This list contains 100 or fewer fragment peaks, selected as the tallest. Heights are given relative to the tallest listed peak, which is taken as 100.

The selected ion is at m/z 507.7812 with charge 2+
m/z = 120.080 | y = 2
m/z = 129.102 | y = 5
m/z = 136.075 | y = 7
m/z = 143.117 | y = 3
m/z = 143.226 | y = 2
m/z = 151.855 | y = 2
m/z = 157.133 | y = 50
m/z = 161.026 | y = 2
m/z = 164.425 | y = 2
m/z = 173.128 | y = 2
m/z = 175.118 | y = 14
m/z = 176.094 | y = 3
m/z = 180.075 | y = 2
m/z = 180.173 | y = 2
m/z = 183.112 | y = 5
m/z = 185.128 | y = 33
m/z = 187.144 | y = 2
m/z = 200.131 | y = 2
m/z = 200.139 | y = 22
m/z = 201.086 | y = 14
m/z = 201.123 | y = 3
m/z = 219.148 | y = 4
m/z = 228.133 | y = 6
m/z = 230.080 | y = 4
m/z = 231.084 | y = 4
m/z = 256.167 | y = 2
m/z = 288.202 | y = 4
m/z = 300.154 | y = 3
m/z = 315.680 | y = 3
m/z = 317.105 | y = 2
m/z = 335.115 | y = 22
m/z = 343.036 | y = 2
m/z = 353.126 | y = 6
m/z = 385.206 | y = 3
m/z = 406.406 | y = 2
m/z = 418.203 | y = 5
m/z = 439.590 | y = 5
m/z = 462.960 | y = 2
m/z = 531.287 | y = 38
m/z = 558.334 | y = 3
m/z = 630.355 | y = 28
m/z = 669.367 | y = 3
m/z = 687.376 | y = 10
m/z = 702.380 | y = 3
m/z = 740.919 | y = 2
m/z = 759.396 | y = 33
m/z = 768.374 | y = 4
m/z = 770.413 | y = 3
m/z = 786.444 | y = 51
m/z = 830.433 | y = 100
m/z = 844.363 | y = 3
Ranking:
1. ALAEVINER | confident, 99%
Calculated mass: 1013.5506 Da
Precursor mass error: -2.7 ppm
Matched intensity: 66%
Cleavages seen: 6 of 8
Measured neutral mass: 1013.548 Da
Fragment assignments:
m/z 157.133: a2+
m/z 175.118: y1+
m/z 185.128: b2+
m/z 200.139: int. IN-CO
m/z 201.086: int. AE
m/z 228.133: int. IN
m/z 256.167: b3+
m/z 300.154: int. AEV
m/z 315.680: y5++
m/z 385.206: b4+
m/z 418.203: y3+
m/z 531.287: y4+
m/z 630.355: y5+
m/z 759.396: y6+
m/z 830.433: y7+

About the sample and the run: Material from Arabidopsis thaliana was analysed. Enzymatic digestion was performed using trypsin. The mass spectrometer used for acquisition was Q Exactive. Multiply charged fragments may be listed at their singly charged m/z, since the data were charge-deconvoluted.